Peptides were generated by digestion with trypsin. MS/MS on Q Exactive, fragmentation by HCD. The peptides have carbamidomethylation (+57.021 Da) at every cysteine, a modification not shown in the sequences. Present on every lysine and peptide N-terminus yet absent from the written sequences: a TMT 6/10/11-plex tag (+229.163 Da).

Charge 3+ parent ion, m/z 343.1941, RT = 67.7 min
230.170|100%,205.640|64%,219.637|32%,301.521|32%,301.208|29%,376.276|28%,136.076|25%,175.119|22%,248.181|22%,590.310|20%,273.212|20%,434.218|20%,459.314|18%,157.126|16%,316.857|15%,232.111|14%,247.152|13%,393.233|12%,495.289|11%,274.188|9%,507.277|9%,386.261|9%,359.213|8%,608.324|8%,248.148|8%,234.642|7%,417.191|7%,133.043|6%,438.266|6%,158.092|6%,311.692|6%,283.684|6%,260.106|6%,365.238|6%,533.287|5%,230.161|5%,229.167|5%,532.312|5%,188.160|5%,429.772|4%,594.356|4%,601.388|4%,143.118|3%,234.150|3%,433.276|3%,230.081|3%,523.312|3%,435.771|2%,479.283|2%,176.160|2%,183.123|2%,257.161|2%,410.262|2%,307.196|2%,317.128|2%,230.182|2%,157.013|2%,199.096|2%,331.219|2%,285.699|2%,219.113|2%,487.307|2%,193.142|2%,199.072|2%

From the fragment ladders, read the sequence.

The neutral mass of the precursor (m/z 343.1941, 3+) is 1026.560 Da.

From the C-terminus, the y series, with water plus one proton (19.018) as its origin:
y1 175.119: +156.101 = R
y2 274.188: +99.069 = V
y3 434.218: +160.030 = C(+57.02)
y4 533.287: +99.069 = V
y5 590.310: +57.023 = G
From the end of the y ladder to the whole peptide (MH+): 437.26 = perhaps A + H, after taking off the terminal +229.16 (order unknown)

b ions: N-terminus first, starting mass one proton (1.007):
b1 301.208: +300.201 = A with the terminal +229.16
b2 438.266: +137.058 = H
b3 495.289: +57.023 = G
b4 594.356: +99.067 = V
MH+ - H2O - last b ion: 415.20 = unidentified residues

Spectrum assigned to AHGVCVR (calc. 1026.560 Da).

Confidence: near certain, 99%
Labelled peaks: y1 175.119; y2 274.188; y3 434.218; y4 533.287; y5 590.310; b1 301.208; b2 438.266; b2²⁺ 219.637; b3 495.289; b3²⁺ 248.148; b4 594.356; y1-NH3 158.092; y2-NH3 257.161; y3-NH3 417.191; a1 273.212; internal-GVC 317.128; immonium C(cam) 133.043; tag ion 230.170